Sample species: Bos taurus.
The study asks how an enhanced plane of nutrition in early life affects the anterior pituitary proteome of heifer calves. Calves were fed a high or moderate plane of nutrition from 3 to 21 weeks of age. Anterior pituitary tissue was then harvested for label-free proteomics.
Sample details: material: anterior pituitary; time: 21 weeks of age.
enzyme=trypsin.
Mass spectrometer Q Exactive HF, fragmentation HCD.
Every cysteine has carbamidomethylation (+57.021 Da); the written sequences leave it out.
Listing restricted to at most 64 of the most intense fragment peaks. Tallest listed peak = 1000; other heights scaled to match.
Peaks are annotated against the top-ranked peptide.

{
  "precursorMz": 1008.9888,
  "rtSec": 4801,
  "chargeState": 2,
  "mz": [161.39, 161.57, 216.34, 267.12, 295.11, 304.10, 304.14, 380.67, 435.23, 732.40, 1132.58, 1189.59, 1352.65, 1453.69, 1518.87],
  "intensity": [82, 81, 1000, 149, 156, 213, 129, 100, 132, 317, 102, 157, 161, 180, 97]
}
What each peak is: {"y3 +PYR": 435.23, "y6 +PLS": 732.40, "y10": 1132.58, "y11 +G": 1189.59, "y12 +Y": 1352.65, "y13 +T": 1453.69, "b2 +YM": 295.11, "a2": 267.12}
Matches:
1) YMIGVTYGGDDIPLSPYR - probable, 90%
Elemental formula: C92H137N21O28S
Precursor mass error: -1.6 ppm
Bonds covered: 7 of 17
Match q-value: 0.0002
From protein: Filamin B (FLNB, E1BKX7)
Measured neutral mass: 2015.963 Da
Residues whose order the peaks leave open: Y1-M2, I3-V5, G9-I12, P13-S15, P16-R18